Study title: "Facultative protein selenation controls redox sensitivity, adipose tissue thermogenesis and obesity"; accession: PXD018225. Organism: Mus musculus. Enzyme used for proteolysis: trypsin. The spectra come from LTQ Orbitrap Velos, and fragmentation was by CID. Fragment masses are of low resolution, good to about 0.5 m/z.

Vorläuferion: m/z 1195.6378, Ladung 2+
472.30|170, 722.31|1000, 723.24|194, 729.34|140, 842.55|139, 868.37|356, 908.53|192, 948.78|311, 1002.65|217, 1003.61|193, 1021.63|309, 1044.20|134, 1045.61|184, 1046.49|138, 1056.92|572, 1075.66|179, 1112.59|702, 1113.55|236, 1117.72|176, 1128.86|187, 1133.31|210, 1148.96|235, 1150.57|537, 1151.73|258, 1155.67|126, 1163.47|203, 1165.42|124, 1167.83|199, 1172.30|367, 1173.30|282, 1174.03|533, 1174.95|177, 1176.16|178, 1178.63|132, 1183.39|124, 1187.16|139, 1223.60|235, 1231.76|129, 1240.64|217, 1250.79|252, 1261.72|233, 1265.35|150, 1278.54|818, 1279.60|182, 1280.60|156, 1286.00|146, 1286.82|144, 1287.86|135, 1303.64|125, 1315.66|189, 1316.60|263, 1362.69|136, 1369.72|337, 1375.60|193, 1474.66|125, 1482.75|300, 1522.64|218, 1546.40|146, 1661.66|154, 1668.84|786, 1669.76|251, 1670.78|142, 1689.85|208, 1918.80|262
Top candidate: (tmt)-TYLDWLEQPFPEAVPSLR (high)
Monoisotopic mass: 2389.2521 Da
Bonds covered: 9 of 17
Source protein: Membrane-bound acylglycerophosphatidylinositol O-acyltransferase MBOAT7 (Mboat7, Q8CHK3)
Residues: 172-189
Organism: Mus musculus
Neutral mass: 2389.261 Da
Marked peaks:
472.30|170 y4, 722.31|1000 b4, 723.24|194 b4 iso1, 729.34|140 n/a, 842.55|139 n/a, 868.37|356 y8, 908.53|192 b5, 948.78|311 y16^2, 1002.65|217 n/a, 1003.61|193 n/a, 1021.63|309 b6, 1044.20|134 n/a, 1045.61|184 n/a, 1046.49|138 n/a, 1056.92|572 n/a, 1075.66|179 n/a, 1112.59|702 y10, 1113.55|236 y10 iso1, 1117.72|176 n/a, 1128.86|187 n/a, 1133.31|210 n/a, 1148.96|235 n/a, 1150.57|537 b7, 1151.73|258 b7 iso1, 1155.67|126 n/a, 1163.47|203 n/a, 1165.42|124 n/a, 1167.83|199 n/a, 1172.30|367 n/a, 1173.30|282 n/a, 1174.03|533 n/a, 1174.95|177 n/a, 1176.16|178 n/a, 1178.63|132 n/a, 1183.39|124 n/a, 1187.16|139 n/a, 1223.60|235 y11-17, 1231.76|129 n/a, 1240.64|217 y11, 1250.79|252 n/a, 1261.72|233 b8-17, 1265.35|150 n/a, 1278.54|818 b8, 1279.60|182 b8 iso1, 1280.60|156 n/a, 1286.00|146 n/a, 1286.82|144 n/a, 1287.86|135 n/a, 1303.64|125 n/a, 1315.66|189 n/a, 1316.60|263 n/a, 1362.69|136 n/a, 1369.72|337 y12, 1375.60|193 b9, 1474.66|125 n/a, 1482.75|300 y13, 1522.64|218 b10, 1546.40|146 n/a, 1661.66|154 n/a, 1668.84|786 y14, 1669.76|251 y14 iso1, 1670.78|142 n/a, 1689.85|208 n/a, 1918.80|262 b14